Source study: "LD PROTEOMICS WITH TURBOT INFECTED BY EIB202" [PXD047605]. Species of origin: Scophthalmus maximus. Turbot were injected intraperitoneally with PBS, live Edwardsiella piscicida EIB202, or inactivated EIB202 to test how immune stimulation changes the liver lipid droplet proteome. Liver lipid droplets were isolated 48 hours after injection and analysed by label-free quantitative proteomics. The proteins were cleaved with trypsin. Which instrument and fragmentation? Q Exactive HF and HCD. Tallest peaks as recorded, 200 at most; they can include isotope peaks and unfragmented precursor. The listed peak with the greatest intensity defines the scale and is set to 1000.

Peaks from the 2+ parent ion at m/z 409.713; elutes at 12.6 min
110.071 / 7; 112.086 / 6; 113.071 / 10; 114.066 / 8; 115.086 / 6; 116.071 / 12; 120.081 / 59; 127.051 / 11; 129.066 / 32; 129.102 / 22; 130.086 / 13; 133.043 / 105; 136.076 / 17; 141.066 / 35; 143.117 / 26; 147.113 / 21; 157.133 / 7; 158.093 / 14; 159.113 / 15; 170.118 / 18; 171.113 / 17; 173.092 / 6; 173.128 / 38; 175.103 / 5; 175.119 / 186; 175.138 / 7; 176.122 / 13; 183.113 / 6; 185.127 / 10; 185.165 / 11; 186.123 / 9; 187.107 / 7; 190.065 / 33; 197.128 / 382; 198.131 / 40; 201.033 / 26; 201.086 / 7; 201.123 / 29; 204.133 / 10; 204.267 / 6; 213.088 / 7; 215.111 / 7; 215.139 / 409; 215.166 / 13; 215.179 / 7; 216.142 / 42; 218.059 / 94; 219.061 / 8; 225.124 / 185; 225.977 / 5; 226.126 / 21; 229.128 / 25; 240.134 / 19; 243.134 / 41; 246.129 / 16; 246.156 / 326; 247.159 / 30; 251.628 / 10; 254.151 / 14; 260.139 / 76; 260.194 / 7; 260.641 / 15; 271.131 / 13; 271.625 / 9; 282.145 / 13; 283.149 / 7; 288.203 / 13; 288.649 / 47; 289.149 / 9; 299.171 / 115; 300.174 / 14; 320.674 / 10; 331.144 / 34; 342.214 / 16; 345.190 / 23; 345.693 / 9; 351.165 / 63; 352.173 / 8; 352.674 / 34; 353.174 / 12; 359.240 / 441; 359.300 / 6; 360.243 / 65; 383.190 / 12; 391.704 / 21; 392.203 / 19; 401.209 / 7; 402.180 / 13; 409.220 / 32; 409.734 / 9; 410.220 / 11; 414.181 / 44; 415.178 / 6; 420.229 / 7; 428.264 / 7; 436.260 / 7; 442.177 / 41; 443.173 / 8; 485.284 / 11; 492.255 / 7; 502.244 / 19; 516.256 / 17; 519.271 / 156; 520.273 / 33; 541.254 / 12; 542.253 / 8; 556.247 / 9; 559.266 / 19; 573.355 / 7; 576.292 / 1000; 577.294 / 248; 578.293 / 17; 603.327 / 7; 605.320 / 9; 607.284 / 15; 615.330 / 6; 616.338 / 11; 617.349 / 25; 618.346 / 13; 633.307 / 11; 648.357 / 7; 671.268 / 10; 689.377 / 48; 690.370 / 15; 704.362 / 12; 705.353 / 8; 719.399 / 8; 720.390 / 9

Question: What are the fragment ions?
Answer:
175.119 y1
246.156 y2
359.240 y3
519.271 y4
260.139 y4++
576.292 y5
288.649 y5++
689.377 y6
345.190 y6++
243.134 b2
158.093 y1-NH3
229.128 y2-NH3
342.214 y3-NH3
502.244 y4-NH3
251.628 y4-NH3++
559.266 y5-NH3
225.124 b2-H2O
282.145 b3-H2O
442.177 b4-H2O
215.139 a2
143.117 internal LG-CO
157.133 internal LA-CO
171.113 internal LG
185.127 internal LA
190.065 internal GC[+57.0215]-CO
218.059 internal GC[+57.0215]
331.144 internal LGC[+57.0215]
402.180 internal GC[+57.0215]LA
112.086 immonium R-NH3
133.043 immonium C(cam)
176.122 y1 M+1
216.142 a2 M+1
219.061 internal GC[+57.0215] M+1
226.126 b2-H2O M+1
247.159 y2 M+1
260.641 y4++ M+1
289.149 y5++ M+1
345.693 y6++ M+1
360.243 y3 M+1
520.273 y4 M+1
577.294 y5 M+1
578.293 y5 M+2

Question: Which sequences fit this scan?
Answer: ELGC[+57.0215]LAR [near certain]